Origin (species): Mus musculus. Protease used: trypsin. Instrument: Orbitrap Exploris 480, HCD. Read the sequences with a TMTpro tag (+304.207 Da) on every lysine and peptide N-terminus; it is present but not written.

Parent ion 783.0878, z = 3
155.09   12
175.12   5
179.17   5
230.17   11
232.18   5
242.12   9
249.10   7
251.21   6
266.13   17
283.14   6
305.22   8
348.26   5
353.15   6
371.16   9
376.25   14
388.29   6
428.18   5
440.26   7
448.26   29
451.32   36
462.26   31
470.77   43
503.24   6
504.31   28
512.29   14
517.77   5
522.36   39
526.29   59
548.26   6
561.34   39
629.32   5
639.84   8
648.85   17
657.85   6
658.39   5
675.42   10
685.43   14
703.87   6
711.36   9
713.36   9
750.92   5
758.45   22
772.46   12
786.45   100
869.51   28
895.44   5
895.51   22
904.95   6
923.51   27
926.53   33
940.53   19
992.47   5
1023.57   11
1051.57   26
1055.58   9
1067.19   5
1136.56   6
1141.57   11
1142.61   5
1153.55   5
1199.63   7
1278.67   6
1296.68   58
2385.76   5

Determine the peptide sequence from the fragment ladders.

Precursor: m/z 783.0878; charge: 3+; neutral mass: 2346.242 Da.

y series (read from the C-terminus; start 19.018, water plus a proton):
y1 451.32: +432.30 = K(+304.21)
y2 522.36: +71.04 = A
y3 685.43: +163.07 = Y
y4 772.46: +87.03 = S
y5 869.51: +97.05 = P
y6 926.53: +57.02 = G
y7 1055.58: +129.05 = E
y8 1142.61: +87.03 = S
y9 1199.63: +57.02 = G
y10 1296.68: +97.05 = P
Intact peptide (MH+) less the final y ion: 1050.57 = a gap, not read here

Reading the b ions from the N-terminus, with a proton (1.007) as the start:
b1 376.25: +375.24 = A with the terminal +304.21
b2 504.31: +128.06 = Q
b3 561.34: +57.03 = G
b4 658.39: +97.05 = P
b5 786.45: +128.06 = Q
b6 923.51: +137.06 = H
b7 1051.57: +128.06 = Q

The assignment is AQGPQHQPGSEGPSYAK, and calculation gives its mass as 2346.221 Da.

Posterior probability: 99%
Assigned peaks: 242.12 = PGS internal; 266.13 = QH internal; 283.14 = QGP internal; 305.22 = tag ion; 348.26 = a1; 371.16 = PGSE internal; 376.25 = b1; 428.18 = PGSEG internal; 451.32 = y1; 462.26 = b6 2+; 504.31 = b2; 517.77 = b7-NH3 2+; 522.36 = y2; 526.29 = b7 2+; 561.34 = b3; 639.84 = y10-H2O 2+; 648.85 = y10 2+; 658.39 = b4; 685.43 = y3; 703.87 = y11-H2O 2+; 711.36 = b11 2+; 758.45 = a5; 772.46 = y4; 786.45 = b5; 869.51 = y5; 895.51 = a6; 923.51 = b6; 926.53 = y6; 1023.57 = a7; 1051.57 = b7; 1055.58 = y7; 1142.61 = y8; 1199.63 = y9; 1278.67 = y10-H2O; 1296.68 = y10